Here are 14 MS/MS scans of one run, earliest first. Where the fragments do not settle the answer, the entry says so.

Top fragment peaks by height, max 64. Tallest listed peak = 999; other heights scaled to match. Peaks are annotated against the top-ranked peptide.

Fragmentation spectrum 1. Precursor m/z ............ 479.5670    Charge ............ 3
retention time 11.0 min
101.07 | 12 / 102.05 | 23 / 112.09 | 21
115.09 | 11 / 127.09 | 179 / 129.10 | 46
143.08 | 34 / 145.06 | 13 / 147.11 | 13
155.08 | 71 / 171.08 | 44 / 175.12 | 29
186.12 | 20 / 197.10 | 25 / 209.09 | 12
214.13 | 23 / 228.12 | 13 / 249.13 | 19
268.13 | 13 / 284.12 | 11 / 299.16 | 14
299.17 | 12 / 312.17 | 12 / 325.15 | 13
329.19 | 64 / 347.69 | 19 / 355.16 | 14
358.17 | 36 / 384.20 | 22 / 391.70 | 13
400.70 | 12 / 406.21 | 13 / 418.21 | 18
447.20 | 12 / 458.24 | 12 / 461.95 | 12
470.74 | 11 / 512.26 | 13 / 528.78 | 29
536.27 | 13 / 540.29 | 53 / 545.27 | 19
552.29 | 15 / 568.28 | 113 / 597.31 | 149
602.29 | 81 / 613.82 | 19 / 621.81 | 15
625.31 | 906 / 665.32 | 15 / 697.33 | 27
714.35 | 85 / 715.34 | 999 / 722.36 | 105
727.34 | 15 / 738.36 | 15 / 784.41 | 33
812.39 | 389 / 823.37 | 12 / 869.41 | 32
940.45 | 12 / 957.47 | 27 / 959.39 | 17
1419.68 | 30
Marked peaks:
  102.05 imm(E)
  112.09 imm(R-NH3)
  127.09 a2
  143.08 int P[+15.9949]G-CO
  155.08 b2
  171.08 int P[+15.9949]G
  175.12 y1
  186.12 int KG
  268.13 int P[+15.9949]GP
  325.15 int GPP[+15.9949]G
  355.16 int P[+15.9949]GAP[+15.9949]
  358.17 y7++
  545.27 y5
  602.29 y6
  697.33 y7-H2O
  715.34 y7
  812.39 y8
  869.41 y9
Putative IDs:
- GPKGDP[+15.9949]GPP[+15.9949]GAP[+15.9949]GER [long shot]
- GP[+15.9949]KGDPGPP[+15.9949]GAP[+15.9949]GER [long shot]
The doubt is over which residue is modified.

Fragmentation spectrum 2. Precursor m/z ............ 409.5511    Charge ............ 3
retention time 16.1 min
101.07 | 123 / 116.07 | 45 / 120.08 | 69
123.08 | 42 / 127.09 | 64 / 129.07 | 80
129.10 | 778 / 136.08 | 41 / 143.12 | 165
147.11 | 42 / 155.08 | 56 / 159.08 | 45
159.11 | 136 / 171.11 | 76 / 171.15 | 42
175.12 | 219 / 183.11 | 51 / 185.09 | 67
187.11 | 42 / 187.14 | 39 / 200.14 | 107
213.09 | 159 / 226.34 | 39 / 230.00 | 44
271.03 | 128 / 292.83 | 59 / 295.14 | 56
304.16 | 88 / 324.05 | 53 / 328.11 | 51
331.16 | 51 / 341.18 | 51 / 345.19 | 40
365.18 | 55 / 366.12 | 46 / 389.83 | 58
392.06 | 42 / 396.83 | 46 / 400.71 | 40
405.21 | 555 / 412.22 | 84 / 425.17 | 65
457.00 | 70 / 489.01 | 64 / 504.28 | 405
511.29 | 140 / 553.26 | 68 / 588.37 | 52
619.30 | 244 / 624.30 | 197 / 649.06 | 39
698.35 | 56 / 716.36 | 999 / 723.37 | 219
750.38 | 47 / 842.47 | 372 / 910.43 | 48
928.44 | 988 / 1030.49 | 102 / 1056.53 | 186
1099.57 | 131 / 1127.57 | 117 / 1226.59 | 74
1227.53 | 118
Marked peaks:
  143.12 a2
  171.11 b2
  175.12 y1
  185.09 int PD-CO
  200.14 int AK
  213.09 int PD
  304.16 y2
  328.11 int DPD
  341.18 int KPD
  405.21 y3
  412.22 int AKPD
  425.17 int PDPD
  504.28 y4
  511.29 b5
  619.30 y5
  698.35 y6-H2O
  716.36 y6
  723.37 b7
  910.43 y8-H2O
  928.44 y8
  1056.53 y9
  1127.57 y10
Putative IDs:
- VAKPDPDVTER [near certain]

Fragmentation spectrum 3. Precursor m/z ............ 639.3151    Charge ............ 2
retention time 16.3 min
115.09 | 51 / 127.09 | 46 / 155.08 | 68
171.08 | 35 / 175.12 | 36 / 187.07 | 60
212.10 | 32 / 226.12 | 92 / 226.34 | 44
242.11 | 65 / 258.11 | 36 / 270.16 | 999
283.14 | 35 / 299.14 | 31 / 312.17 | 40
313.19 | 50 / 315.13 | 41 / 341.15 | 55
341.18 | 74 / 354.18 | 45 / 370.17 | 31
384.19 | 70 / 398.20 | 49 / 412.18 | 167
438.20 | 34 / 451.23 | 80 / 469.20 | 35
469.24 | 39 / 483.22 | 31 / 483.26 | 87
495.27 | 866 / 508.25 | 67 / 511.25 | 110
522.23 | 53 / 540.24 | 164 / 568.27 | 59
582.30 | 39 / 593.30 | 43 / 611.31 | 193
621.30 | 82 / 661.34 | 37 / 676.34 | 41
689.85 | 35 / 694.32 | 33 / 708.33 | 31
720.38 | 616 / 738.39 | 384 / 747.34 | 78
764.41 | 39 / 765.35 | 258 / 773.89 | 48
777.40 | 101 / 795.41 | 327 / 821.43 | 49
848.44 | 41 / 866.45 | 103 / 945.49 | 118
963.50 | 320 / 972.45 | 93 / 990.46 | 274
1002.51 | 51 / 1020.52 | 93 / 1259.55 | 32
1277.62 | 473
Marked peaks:
  175.12 y1
  187.07 b2
  226.12 int AGP
  242.11 int AGP[+15.9949]
  258.11 b3
  283.14 int GPAG
  299.14 int GP[+15.9949]AG
  312.17 y3-NH3
  315.13 b4
  384.19 a5
  412.18 b5
  451.23 int PAGPAG
  483.22 b6
  522.23 b7-H2O
  540.24 b7
  708.33 b9
  738.39 y8
  747.34 b10-H2O
  765.35 b10
  795.41 y9
  866.45 y10
  963.50 y11
  1020.52 y12
  1277.62 precursor
Putative IDs:
- GEAGPAGPAGP[+15.9949]AGPR [toss-up]
- GEAGPAGPAGPAGP[+15.9949]R [toss-up]
The doubt is over which residue is modified.

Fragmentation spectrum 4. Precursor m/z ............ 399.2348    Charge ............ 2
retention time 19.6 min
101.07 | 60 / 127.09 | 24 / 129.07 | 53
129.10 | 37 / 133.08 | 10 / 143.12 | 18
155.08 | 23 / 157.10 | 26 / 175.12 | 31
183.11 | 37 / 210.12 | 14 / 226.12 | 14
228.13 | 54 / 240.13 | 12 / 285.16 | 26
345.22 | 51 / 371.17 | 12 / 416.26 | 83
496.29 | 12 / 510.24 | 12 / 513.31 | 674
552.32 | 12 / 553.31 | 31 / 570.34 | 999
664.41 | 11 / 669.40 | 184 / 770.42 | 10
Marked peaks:
  101.07 a2
  127.09 int GP-CO
  129.07 b2
  129.10 int VG-CO
  155.08 int GP
  157.10 int VG
  175.12 y1
  210.12 b3-H2O
  226.12 int GPA
  228.13 b3
  285.16 b4
  345.22 y3
  416.26 y4
  496.29 y5-NH3
  513.31 y5
  553.31 y6-NH3
  570.34 y6
  669.40 y7
Putative IDs:
- GAVGPAGIR [near certain]

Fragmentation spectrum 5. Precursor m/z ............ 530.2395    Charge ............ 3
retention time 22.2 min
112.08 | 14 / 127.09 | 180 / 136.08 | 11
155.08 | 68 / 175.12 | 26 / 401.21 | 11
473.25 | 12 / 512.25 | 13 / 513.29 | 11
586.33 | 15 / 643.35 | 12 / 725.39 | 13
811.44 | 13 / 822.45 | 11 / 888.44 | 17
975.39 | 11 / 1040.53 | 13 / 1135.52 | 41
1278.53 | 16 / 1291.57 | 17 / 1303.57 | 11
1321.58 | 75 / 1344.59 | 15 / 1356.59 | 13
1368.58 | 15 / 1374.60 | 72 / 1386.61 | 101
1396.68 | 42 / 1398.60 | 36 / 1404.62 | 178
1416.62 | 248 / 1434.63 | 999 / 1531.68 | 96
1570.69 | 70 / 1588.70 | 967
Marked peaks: nothing assigned
Putative IDs: unknown

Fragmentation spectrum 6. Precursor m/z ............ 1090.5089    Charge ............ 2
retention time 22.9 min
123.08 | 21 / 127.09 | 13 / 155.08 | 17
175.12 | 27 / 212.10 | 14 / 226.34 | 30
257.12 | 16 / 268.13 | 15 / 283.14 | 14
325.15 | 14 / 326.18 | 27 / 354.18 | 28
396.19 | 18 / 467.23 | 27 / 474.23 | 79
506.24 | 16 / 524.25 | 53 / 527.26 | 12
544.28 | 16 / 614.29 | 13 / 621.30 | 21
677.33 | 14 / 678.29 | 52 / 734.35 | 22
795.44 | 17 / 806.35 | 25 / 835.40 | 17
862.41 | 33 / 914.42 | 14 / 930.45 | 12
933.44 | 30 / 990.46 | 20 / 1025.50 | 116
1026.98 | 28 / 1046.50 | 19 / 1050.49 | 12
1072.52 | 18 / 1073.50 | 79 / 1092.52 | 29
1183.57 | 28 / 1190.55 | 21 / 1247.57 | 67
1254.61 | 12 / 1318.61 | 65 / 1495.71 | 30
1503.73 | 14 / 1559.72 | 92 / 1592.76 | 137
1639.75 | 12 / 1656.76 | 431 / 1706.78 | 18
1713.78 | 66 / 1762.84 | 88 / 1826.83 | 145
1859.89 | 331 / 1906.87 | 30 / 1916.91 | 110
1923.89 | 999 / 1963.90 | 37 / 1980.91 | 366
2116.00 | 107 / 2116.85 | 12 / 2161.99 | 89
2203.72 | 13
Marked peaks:
  127.09 int GP-CO
  155.08 int GP
  175.12 y1
  257.12 b4
  268.13 int GPP[+15.9949]
  325.15 int GPP[+15.9949]G
  326.18 a5
  354.18 b5
  467.23 b6
  474.23 y4
  506.24 b7-H2O
  524.25 b7
  614.29 y6-CH4SO
  621.30 b8
  678.29 y6
  806.35 y7
  862.41 b11
  933.44 b12
  990.46 b13
  1025.50 y10-CH4SO
  1073.50 b14-H2O
  1183.57 y12-CH4SO
  1190.55 y11
  1247.57 y12
  1254.61 y13-CH4SO
  1318.61 y13
  1495.71 y16-CH4SO
  1592.76 y17-CH4SO
  1639.75 y17-NH3
  1656.76 y17
  1706.78 b20
  1713.78 y18
  1762.84 y19-CH4SO
  1826.83 y19
  1859.89 y20-CH4SO
  1906.87 y20-NH3
  1916.91 y21-CH4SO
  1923.89 y20
  1963.90 y21-NH3
  1980.91 y21
Putative IDs:
- GAAGPP[+15.9949]GPPGSAGTP[+15.9949]GLQGM[+15.9949]P[+15.9949]GER [likely]

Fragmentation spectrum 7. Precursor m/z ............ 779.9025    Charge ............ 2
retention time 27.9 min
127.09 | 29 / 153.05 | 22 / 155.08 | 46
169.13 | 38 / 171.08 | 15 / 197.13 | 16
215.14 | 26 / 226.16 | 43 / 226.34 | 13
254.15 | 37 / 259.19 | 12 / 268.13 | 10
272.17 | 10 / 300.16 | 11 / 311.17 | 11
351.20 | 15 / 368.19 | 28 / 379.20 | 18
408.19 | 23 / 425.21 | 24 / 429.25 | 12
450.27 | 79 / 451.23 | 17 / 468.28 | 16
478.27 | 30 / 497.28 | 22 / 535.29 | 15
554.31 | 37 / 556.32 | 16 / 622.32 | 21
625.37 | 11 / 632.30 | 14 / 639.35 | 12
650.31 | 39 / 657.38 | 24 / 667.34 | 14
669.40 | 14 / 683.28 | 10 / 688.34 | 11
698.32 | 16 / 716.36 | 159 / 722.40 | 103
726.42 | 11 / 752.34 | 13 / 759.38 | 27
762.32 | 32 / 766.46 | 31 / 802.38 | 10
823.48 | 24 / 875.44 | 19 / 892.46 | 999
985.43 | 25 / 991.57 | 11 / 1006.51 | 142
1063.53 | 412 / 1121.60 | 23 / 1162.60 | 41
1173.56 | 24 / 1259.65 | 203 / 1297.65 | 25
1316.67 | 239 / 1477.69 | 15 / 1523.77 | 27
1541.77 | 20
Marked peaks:
  127.09 int GP-CO
  155.08 int GP
  169.13 int PV-CO
  197.13 int PV
  215.14 a2
  254.15 int GPV
  272.17 y2
  300.16 b3
  311.17 int GPVG
  368.19 int PVGN
  379.20 b4-H2O
  478.27 b5-H2O
  497.28 y5
  535.29 b6-H2O
  554.31 y6
  639.35 a7
  650.31 b7-NH3
  667.34 b7
  875.44 y10-NH3
  892.46 y10
  1006.51 y11
  1063.53 y12
  1162.60 y13
  1259.65 y14
  1316.67 y15
Putative IDs:
- EIGPVGNPGPSGPAGPR [near certain]

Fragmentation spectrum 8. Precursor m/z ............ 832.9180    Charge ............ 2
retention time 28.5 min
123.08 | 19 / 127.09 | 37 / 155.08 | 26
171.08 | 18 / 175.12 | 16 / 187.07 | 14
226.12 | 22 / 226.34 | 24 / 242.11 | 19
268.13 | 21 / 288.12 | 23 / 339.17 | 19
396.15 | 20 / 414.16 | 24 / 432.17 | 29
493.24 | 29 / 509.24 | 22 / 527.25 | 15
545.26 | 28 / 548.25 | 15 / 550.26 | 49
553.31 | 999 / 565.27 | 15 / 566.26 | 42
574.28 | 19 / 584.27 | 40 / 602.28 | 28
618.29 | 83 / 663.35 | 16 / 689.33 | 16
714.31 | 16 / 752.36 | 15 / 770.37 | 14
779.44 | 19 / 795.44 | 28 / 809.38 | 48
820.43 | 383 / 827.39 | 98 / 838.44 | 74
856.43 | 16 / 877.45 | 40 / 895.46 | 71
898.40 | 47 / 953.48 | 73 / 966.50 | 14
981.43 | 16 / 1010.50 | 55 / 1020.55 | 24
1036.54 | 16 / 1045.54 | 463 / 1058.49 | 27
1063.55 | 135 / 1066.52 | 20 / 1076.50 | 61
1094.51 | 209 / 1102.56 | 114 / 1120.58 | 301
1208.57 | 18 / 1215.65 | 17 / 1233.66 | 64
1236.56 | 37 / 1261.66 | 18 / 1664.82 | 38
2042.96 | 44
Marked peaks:
  175.12 y1
  226.12 int GPA
  268.13 int GPP[+15.9949]
  288.12 int TGE
  339.17 int AGPP[+15.9949]
  414.16 b5-H2O
  432.17 b5
  493.24 int PAGPP[+15.9949]G
  527.25 b6-H2O
  545.26 b6
  574.28 a7
  584.27 b7-H2O
  602.28 b7
  752.36 b9-H2O
  770.37 b9
  809.38 b10-H2O
  827.39 b10
  838.44 y8
  895.46 y9
  966.50 y10
  1063.55 y11
  1066.52 a13
  1076.50 b13-H2O
  1094.51 b13
  1120.58 y12
  1233.66 y13
  1664.82 precursor
Putative IDs:
- GSTGEIGPAGPP[+15.9949]GP[+15.9949]P[+15.9949]GLR [long shot]

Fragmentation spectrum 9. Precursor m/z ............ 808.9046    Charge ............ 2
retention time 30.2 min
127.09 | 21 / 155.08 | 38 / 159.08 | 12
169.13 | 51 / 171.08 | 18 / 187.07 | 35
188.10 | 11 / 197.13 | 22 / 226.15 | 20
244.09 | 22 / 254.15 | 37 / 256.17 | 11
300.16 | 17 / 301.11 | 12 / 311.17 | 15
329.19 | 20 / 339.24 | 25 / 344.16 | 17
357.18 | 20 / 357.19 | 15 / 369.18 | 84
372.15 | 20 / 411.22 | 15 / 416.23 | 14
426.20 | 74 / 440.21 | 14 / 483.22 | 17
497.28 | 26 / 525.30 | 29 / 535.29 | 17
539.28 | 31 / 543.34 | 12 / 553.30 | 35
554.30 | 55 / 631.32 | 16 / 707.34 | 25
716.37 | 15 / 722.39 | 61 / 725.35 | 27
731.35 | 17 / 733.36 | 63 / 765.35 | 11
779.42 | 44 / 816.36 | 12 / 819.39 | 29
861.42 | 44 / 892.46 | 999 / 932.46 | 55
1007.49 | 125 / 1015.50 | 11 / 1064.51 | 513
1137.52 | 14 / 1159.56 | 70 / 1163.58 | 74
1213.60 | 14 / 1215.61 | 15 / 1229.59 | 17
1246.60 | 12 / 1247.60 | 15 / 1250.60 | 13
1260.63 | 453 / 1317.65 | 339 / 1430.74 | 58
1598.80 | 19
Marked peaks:
  127.09 int GP-CO
  155.08 int GP
  159.08 a2
  169.13 int PV-CO
  187.07 b2
  197.13 int PV
  254.15 int GPV
  300.16 b3
  311.17 int GPVG
  329.19 y3
  357.18 b4
  369.18 int PVGN[+0.9840]
  497.28 y5
  525.30 a6
  535.29 b6-H2O
  553.30 b6
  554.30 y6
  707.34 b8-H2O
  725.35 b8
  892.46 y10
  1007.49 y11
  1064.51 y12
  1163.58 y13
  1260.63 y14
  1317.65 y15
  1430.74 y16
Putative IDs:
- GEIGPVGN[+0.9840]PGPSGPAGPR [near certain]

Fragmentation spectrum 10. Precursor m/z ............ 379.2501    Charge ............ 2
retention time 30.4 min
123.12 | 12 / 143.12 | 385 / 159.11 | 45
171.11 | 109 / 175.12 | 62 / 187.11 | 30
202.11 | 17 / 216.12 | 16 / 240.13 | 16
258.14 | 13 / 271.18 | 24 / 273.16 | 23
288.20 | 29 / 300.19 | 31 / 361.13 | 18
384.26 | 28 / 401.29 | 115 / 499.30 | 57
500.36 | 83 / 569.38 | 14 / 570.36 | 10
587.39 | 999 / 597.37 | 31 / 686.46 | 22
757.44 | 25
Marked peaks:
  143.12 a2
  159.11 int VS-CO
  171.11 b2
  175.12 y1
  187.11 int VS
  240.13 b3-H2O
  258.14 b3
  271.18 y2-NH3
  288.20 y2
  300.19 int SVL
  384.26 y3-NH3
  401.29 y3
  500.36 y4
  569.38 y5-H2O
  570.36 y5-NH3
  587.39 y5
  686.46 y6
Putative IDs:
- AVSVLLR [near certain]

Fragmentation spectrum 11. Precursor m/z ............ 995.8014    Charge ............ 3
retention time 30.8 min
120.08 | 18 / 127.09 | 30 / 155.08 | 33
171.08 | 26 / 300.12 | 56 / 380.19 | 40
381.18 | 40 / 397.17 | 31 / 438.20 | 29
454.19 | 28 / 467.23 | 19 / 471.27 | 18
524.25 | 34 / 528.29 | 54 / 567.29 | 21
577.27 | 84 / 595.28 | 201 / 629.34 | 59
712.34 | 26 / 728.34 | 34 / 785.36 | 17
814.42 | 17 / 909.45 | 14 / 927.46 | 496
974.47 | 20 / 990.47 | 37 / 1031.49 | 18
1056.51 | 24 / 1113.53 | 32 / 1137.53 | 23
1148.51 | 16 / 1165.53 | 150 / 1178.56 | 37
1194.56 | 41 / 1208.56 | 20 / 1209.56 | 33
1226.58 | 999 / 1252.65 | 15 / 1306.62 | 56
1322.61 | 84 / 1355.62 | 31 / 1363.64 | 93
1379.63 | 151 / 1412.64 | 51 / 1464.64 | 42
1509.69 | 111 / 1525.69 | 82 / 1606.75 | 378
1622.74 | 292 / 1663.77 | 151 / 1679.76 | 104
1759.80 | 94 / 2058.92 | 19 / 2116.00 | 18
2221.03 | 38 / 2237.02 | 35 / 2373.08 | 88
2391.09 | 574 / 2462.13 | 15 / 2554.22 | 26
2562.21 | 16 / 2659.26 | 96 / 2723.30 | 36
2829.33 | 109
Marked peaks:
  120.08 imm(F)
  127.09 a2
  155.08 b2
  171.08 int P[+15.9949]G
  300.12 int P[+15.9949]GE
  380.19 b5
  397.17 int PP[+15.9949]GE
  467.23 b6
  471.27 y5
  524.25 b7
  528.29 y6
  567.29 a8
  577.27 b8-H2O
  595.28 b8
  629.34 y7
  814.42 y9
  909.45 y10-H2O
  927.46 y10
  974.47 b12
  1031.49 b13
  1056.51 y11
  1113.53 y12
  1178.56 b14
  1208.56 y13-H2O
  1209.56 y13-NH3
  1226.58 y13
  1306.62 b15
  1355.62 y14
  1363.64 b16
  1412.64 y15
  1525.69 y16
  1622.74 y17
  1679.76 y18
  1759.80 b20
  2058.92 b23
  2237.02 y23
  2373.08 y25-H2O
  2391.09 y25
  2462.13 y26
Putative IDs:
- GPPGASGAPGPQGFQGPP[+15.9949]GEP[+15.9949]GEP[+15.9949]GQTGPAGAR [long shot]

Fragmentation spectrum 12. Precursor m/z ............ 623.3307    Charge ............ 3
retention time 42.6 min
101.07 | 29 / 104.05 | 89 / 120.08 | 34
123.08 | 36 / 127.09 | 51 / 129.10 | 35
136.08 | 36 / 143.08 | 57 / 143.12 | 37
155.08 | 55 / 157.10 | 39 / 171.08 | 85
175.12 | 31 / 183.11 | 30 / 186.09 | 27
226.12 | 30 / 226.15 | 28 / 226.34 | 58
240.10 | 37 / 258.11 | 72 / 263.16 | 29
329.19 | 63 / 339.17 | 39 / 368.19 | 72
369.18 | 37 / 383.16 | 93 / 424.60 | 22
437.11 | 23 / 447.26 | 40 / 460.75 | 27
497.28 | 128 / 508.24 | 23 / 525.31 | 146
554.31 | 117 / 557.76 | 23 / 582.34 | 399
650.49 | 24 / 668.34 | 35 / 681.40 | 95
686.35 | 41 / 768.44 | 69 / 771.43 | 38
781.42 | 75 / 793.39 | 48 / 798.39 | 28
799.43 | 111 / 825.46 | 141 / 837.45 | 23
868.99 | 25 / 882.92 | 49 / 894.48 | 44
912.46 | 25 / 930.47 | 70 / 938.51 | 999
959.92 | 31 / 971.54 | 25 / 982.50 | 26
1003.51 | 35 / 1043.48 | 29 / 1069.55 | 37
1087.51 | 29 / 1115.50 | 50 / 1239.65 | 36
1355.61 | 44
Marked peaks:
  101.07 imm(Q)
  104.05 imm(M)
  127.09 int GP-CO
  129.10 int VG-CO
  143.08 int P[+15.9949]G-CO
  155.08 int GP
  157.10 int VG
  171.08 int P[+15.9949]G
  175.12 y1
  240.10 int P[+15.9949]GS-H2O
  258.11 int P[+15.9949]GS
  263.16 y5++
  329.19 y3
  460.75 y10-H2O++
  525.31 y5
  582.34 y6
  668.34 b8-H2O
  681.40 y7
  686.35 b8
  768.44 y8
  771.43 a9
  781.42 b9-H2O
  799.43 b9
  825.46 y9
  912.46 b10-H2O
  930.47 b10
  938.51 y10
  1069.55 y11
  1239.65 y13
Putative IDs:
- SGLGSQVGLMP[+15.9949]GSVGPVGPR [very likely]

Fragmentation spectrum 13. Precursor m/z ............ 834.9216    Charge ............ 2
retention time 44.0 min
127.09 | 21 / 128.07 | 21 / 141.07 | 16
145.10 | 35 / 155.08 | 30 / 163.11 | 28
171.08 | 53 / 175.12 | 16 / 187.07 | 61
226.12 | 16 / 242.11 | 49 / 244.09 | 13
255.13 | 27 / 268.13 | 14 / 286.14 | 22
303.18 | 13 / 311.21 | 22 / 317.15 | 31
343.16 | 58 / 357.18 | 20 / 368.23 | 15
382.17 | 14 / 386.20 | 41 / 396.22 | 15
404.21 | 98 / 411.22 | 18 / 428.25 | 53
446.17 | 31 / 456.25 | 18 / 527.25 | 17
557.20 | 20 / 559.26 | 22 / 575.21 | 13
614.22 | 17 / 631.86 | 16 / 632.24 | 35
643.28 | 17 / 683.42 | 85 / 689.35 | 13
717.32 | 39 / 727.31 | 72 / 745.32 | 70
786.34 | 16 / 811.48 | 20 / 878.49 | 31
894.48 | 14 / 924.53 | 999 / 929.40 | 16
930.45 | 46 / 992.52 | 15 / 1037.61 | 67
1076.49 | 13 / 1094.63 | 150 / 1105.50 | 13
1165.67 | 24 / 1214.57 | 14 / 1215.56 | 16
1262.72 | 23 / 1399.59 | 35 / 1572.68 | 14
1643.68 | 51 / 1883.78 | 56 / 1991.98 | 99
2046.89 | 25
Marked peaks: nothing assigned
Putative IDs: no peptide assigned

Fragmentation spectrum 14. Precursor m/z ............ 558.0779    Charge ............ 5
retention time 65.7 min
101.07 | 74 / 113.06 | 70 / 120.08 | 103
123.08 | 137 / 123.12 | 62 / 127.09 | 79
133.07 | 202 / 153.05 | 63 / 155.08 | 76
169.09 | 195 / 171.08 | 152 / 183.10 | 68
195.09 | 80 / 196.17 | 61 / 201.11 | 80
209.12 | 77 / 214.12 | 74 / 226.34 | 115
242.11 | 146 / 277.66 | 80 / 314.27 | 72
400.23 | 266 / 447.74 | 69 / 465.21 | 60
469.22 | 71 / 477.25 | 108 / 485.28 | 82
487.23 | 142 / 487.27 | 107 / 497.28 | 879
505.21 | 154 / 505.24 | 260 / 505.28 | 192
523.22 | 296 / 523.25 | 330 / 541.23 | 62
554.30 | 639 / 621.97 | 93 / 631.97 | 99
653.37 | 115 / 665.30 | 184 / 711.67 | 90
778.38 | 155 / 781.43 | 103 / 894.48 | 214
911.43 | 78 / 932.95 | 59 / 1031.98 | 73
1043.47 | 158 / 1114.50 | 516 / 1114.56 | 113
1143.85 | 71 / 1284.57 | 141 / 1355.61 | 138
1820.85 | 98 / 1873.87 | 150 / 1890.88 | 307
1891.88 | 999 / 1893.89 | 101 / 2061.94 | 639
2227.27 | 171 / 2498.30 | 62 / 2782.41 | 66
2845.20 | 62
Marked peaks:
  101.07 imm(Q)
  195.09 b2
  242.11 int GSP
  277.66 y6++
  400.23 y4
  487.27 y11-H2O++
  497.28 y5
  505.28 int PGPVGP
  554.30 y6
  653.37 y7
  665.30 b7
  778.38 b8
  932.95 b20-H2O++
Putative IDs:
- GHN[+0.9840]GLQGLPGLAGQHGDQGSPGPVGPAGPR [toss-up]

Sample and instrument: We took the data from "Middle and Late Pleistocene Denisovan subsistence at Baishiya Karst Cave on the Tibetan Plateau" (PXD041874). Experimental condition: material: bone; setting: modern reference specimen. The proteins underwent trypsin digestion. Acquired on Orbitrap Exploris 480.